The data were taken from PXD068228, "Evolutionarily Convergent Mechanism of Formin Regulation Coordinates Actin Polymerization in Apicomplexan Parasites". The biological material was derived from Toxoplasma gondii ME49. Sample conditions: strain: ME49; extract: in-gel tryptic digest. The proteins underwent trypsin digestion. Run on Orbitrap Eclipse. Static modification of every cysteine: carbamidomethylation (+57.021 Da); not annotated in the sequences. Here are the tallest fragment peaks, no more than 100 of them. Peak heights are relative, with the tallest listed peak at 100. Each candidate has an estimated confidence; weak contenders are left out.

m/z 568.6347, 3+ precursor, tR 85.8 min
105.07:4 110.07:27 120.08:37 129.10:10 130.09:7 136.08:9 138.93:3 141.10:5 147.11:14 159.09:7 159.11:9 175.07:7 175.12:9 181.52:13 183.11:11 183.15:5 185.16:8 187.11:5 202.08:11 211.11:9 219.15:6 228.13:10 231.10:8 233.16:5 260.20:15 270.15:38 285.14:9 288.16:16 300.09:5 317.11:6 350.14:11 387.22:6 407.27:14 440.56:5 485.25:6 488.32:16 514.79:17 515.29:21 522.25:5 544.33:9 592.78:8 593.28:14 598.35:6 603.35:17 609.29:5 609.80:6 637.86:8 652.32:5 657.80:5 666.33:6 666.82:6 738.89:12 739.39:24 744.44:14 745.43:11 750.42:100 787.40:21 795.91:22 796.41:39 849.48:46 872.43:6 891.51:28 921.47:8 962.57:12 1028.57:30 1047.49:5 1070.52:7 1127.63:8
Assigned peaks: 110.07 [Imm-H] | 120.08 [Imm-F] | 129.10 [y1-H2O] | 130.09 [y1-NH3] | 147.11 [y1] | 211.11 [b2-NH3] | 228.13 [b2] | 260.20 [y2] | 317.11 [NSD internal] | 350.14 [SDF internal] | 407.27 [y3] | 514.79 [y8²⁺] | 515.29 [y8²⁺ M+1] | 544.33 [y4] | 637.86 [y10²⁺] | 738.89 [y12²⁺] | 744.44 [y6] | 787.40 [y13-NH3²⁺] | 795.91 [y13²⁺] | 796.41 [y13²⁺ M+1] | 891.51 [y7] | 1028.57 [y8] | 1047.49 [b9] | 1127.63 [y9]
Sequence: INSDFVHFSLHFLK 99%
Chemical formula: C82H118N20O20
Calculated mass: 1702.8831 Da
Explained intensity: 43%
Bonds covered: 12 of 13
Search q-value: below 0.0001
Observed mass: 1702.882 Da